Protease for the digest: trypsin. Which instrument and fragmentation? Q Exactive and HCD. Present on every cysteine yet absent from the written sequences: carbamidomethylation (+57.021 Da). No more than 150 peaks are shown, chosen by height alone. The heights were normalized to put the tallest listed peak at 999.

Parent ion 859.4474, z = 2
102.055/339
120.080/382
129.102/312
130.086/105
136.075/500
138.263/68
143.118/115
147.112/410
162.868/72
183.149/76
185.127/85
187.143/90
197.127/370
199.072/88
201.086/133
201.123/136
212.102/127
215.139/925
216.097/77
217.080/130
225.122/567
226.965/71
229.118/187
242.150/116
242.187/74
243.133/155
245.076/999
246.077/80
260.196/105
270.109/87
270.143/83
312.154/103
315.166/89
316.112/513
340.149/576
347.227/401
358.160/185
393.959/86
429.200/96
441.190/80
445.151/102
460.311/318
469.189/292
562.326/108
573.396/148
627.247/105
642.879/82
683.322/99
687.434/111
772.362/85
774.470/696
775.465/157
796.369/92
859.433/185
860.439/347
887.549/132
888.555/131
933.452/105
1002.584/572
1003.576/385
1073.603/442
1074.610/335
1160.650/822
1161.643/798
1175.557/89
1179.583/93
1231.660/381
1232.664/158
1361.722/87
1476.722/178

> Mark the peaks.
- 147.112: y1 +K
- 260.196: y2 +L
- 347.227: y3 +S
- 460.311: y4 +L
- 573.396: y5 +L
- 687.434: y6 +N
- 774.470: y7 +S
- 887.549: y8 +I
- 1002.584: y9 +D
- 1073.603: y10 +A
- 1160.650: y11 +S
- 243.133: b2 +EL
- 358.160: b3 +D
- 129.102: y1-H2O
- 130.086: y1-NH3
- 242.187: y2-H2O
- 225.122: b2-H2O
- 340.149: b3-H2O
- 469.189: b4-H2O
- 102.055: a1
- 215.139: a2
- 201.086: internal-EA
- 201.123: internal-IS
- 217.080: internal-DE-CO
- 229.118: internal-LD
- 245.076: internal-DE
- 315.166: internal-ISN
- 316.112: internal-DEA
- 246.077: internal-DE iso1
- 888.555: y8 iso1
- 1074.610: y10 iso1

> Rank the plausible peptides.
ELDEASADISNLLSLK
Match confidence: 0.99

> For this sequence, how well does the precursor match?
Computed m/z 859.4464, giving +1.2 ppm error.

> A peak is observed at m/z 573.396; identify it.
At m/z 573.396 the ion is y5, which denotes the last 5 residues (LLSLK), charge 1+.

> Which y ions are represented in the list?
y1, y2, y3, y4, y5, y6, y7, y8, y9, y10 and y11.

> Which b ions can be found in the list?
b2 and b3.